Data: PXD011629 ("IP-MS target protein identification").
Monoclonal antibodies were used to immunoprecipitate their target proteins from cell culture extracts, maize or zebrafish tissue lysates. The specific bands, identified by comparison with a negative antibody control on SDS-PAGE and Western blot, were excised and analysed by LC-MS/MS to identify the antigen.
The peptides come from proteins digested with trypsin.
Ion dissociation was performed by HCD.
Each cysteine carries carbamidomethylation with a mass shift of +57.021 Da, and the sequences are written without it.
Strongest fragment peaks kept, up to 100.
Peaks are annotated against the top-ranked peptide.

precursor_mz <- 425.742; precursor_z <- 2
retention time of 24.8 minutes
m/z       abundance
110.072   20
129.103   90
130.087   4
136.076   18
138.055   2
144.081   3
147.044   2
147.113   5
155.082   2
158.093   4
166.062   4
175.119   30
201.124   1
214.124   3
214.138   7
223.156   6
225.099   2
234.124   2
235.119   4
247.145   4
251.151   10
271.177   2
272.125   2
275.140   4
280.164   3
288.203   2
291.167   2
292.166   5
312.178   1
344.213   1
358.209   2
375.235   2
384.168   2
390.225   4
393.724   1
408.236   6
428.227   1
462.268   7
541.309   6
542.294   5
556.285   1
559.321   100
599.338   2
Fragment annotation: [(136.08, "Y immonium"), (158.09, "y1-NH3"), (175.12, "y1"), (201.12, "internal SL"), (271.18, "y2-NH3"), (272.13, "internal PSS"), (275.14, "b2-NH3"), (280.16, "y5^2+"), (288.20, "y2"), (292.17, "b2"), (344.21, "y6^2+"), (358.21, "y3-NH3"), (375.24, "y3"), (462.27, "y4"), (541.31, "y5-H2O"), (542.29, "y5-NH3"), (559.32, "y5")]
Top candidate: YKPSSLR
Conf.: fairly high
Modifications: none | Theoretical neutral mass: 849.4709 Da | Bonds covered: 6 of 6 | Precursor neutral mass: 849.469 Da | Stretches of unproven order: none